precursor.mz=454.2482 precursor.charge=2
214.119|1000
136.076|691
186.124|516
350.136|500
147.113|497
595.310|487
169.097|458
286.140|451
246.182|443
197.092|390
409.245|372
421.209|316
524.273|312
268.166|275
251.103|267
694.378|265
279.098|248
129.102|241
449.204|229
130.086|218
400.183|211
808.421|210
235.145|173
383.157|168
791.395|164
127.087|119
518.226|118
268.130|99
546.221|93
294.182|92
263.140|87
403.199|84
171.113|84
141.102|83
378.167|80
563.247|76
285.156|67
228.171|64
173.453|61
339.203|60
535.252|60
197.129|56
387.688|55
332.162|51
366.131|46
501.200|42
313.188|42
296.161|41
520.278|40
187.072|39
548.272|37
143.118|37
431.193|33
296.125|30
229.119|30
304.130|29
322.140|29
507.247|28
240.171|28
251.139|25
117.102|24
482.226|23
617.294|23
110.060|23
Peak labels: 129.102 = y1-H2O, 130.086 = y1-NH3, 136.076 = immonium Y, 143.118 = int. VA-CO, 147.113 = y1, 171.113 = int. VA, 186.124 = a2, 187.072 = int. AD, 197.092 = b2-NH3, 214.119 = b2, 228.171 = y2-H2O, 235.145 = int. YV-CO, 246.182 = y2, 251.103 = int. DY-CO, 263.140 = int. YV, 279.098 = int. DY, 285.156 = int. NVA, 286.140 = int. VAD, 296.161 = b3-NH3, 313.188 = b3, 350.136 = int. ADY, 378.167 = int. DYV, 400.183 = int. NVAD, 409.245 = y3, 449.204 = int. VADY, 482.226 = b5-NH3, 507.247 = y4-NH3, 524.273 = y4, 595.310 = y5, 694.378 = y6, 791.395 = y7-NH3, 808.421 = y7
Possible identities:
1) VNVADYVK (0.99)
Mass error: +0.8 ppm | Protein match: 4-hydroxy-3-methylbut-2-enyl diphosphate reductase (ispH, Q8RI52) | Position in protein: 601-608

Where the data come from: Derived from Fusobacterium nucleatum subsp. nucleatum ATCC 23726. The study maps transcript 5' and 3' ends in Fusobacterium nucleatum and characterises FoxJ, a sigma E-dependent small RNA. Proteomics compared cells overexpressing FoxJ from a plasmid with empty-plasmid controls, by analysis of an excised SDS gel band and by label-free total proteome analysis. Sample details: strain: ATCC 23726; material: cells; genome: NZ_CP028109.1. Proteolytic enzyme: trypsin. Fragmentation was carried out by HCD, with Orbitrap Fusion as the instrument.